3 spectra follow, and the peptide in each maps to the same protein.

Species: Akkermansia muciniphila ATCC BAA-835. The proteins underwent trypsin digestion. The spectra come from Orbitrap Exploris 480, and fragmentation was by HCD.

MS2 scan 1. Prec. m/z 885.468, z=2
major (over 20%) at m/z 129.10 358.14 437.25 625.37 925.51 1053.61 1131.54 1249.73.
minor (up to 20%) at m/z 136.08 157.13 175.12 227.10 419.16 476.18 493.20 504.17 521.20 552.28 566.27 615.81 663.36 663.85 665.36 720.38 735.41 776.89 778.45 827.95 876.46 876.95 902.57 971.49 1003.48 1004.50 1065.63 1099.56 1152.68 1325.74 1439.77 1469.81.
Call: DGQGYPVKFLIDYVR [0.99]
Ions assigned:
ion	m/z
y10	1249.73
y7	925.51
b4	358.14
y10++	625.37
y3	437.25
y8	1053.61
y14++	827.95
prec-NH3++	876.95
y1	175.12
y6	778.45
imm(Y)	136.08
a5	493.20
prec-H2O++	876.46
y9	1152.68
y5	665.36
y12++	735.41
y12	1469.81
b5-NH3	504.17
y4	552.28
b5	521.20

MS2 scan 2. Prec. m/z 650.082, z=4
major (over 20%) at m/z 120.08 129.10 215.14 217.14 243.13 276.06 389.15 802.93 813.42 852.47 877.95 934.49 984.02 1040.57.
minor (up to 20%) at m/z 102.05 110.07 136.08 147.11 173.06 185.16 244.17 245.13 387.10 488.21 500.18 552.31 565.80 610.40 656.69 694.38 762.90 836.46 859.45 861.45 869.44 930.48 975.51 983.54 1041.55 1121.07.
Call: LEDGCLVLETHFEKFANVNYKK [0.99]
Ions assigned:
ion	m/z
y15++	934.49
a2	215.14
y16++	984.02
int DGC	276.06
b2	243.13
y1-H2O	129.10
y14++	877.95
imm(F)	120.08
int DGCL	389.15
y13++	813.42
y17++	1040.57
imm(E)	102.05
y7	836.46
y8	983.54
y12++	762.90
y1	147.11
imm(H)	110.07
int DG	173.06
b5-H2O	500.18
y11++	694.38
y14-NH3++	869.44
imm(Y)	136.08
y16-NH3++	975.51
y4	552.31

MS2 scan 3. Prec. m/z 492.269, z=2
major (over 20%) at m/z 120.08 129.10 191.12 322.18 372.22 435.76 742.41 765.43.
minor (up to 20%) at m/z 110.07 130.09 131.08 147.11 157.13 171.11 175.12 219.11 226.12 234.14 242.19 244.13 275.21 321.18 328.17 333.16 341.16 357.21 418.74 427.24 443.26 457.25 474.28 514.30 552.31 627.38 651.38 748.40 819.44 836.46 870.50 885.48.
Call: FANVNYKK [0.99]
Ions assigned:
ion	m/z
y1-H2O	129.10
imm(F)	120.08
y6	765.43
a2	191.12
y7	836.46
y1	147.11
b2	219.11
y4	552.31
y5	651.38
y1-NH3	130.09
y6-NH3	748.40
y7++	418.74
b3	333.16
y2	275.21
y7-NH3	819.44

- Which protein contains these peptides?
  Glucan endo-1,3-beta-D-glucosidase (Amuc_0724, B2UQ26).

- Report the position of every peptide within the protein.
  LEDGCLVLETHFEKFANVNYKK (61-82), FANVNYKK (75-82), DGQGYPVKFLIDYVR (252-266).

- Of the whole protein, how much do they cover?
  Coverage = 37/290 residues = 13%.